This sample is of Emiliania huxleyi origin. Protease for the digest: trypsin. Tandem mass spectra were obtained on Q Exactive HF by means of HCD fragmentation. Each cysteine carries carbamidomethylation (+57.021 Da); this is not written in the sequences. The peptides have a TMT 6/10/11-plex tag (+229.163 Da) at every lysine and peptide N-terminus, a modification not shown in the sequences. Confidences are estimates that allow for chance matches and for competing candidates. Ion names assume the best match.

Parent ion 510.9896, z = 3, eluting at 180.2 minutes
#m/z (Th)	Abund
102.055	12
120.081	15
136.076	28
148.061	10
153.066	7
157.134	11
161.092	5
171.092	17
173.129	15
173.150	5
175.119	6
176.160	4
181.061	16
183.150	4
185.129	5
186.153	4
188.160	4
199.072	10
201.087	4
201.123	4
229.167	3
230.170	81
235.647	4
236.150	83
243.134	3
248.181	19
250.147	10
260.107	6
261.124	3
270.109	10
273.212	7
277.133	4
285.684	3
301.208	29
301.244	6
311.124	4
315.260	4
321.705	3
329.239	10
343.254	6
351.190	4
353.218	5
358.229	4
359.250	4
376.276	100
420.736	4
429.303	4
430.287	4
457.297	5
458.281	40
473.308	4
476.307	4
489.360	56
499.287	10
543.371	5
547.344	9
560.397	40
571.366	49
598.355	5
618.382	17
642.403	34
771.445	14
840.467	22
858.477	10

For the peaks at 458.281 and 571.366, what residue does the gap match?
The distance between the peaks is 113.085, which fits the residue mass of leucine or isoleucine (L/I), 113.084.

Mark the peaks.
376.276 y1 +K | 489.360 y2 +L | 560.397 y3 +A | 329.239 b1 +V | 458.281 b2 +E | 571.366 b3 +I | 642.403 b4 +A | 771.445 b5 +E | 858.477 b6 +S | 359.250 y1-NH3 | 840.467 b6-H2O | 301.244 a1 | 430.287 a2 | 543.371 a3 | 157.134 internal-IA-CO | 173.129 internal-SL-CO | 185.129 internal-IA | 201.087 internal-AE | 201.123 internal-SL | 243.134 internal-EI | 102.055 immonium E | 230.170 cleaved tag

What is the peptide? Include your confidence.
VEIAESLALK
Conf.: 99%